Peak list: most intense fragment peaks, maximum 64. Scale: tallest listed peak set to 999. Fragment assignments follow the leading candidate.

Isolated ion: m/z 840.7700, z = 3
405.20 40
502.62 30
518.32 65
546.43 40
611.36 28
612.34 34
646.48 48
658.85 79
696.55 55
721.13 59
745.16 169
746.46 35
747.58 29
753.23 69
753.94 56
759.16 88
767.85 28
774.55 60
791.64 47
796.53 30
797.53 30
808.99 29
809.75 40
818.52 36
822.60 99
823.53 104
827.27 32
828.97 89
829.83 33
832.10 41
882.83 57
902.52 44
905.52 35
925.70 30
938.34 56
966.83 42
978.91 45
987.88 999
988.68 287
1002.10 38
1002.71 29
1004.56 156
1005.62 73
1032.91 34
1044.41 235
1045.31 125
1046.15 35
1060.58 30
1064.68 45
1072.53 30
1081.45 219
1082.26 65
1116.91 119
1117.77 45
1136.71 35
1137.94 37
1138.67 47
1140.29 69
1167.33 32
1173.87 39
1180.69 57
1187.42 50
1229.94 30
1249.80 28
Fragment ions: 1004.56: b9 | 759.16: y15 2+ | 1005.62: b9 iso1 | 518.32: y5 | 774.55: y8 | 646.48: y7 | 902.52: y9 | 1002.10: b19 2+ | 905.52: b8 | 1072.53: y11
Proposed peptides: {"[Carbamidomethyl]-RTFVEGSAVPSLFGIQQGASGQAR": 0.65, "RTFVE[Carbamidomethyl]GSAVPSLFGIQQGASGQAR": 0.10}
The site of the modification is ambiguous.

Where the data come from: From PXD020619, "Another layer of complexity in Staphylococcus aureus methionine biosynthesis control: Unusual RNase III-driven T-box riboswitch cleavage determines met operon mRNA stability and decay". The material is from Staphylococcus aureus subsp. aureus str. Newman. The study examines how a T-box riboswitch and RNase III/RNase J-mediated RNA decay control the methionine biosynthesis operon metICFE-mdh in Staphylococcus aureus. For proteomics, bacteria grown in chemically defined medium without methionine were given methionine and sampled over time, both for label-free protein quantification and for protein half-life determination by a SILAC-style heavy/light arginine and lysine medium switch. Digested with trypsin. Frag. method: CID. Expect fragment mass errors of up to 0.5 m/z.